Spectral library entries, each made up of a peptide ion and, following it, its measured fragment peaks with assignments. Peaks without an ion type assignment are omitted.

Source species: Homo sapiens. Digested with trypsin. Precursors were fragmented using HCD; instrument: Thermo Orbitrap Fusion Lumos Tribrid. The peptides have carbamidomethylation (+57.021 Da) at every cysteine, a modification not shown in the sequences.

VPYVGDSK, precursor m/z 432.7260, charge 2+
84.081 37 immonium K-NH3
88.039 5 immonium D
129.102 50 y1-H2O
130.086 19 y1-NH3
136.075 34 immonium Y
145.060 8 internal GD-CO
147.112 37 y1
169.133 22 a2
173.055 11 internal GD
197.128 14 b2
203.066 4 internal DS
216.134 19 y2-H2O
217.118 4 y2-NH3
233.128 73 internal PY-CO
234.144 100 y2
235.144 33 internal YV-CO
260.087 4 internal GDS
261.123 53 internal PY
263.138 12 internal YV
272.124 4 internal VGD
349.172 6 y3
360.192 12 b3
383.192 15 y7 2+
388.182 7 y4-H2O
406.193 49 y4
417.215 4 internal PYVG
435.186 10 internal YVGD
487.249 5 y5-H2O
505.262 52 y5
532.240 13 internal PYVGD
668.324 29 y6
765.382 6 y7
Chance of being right: 0.99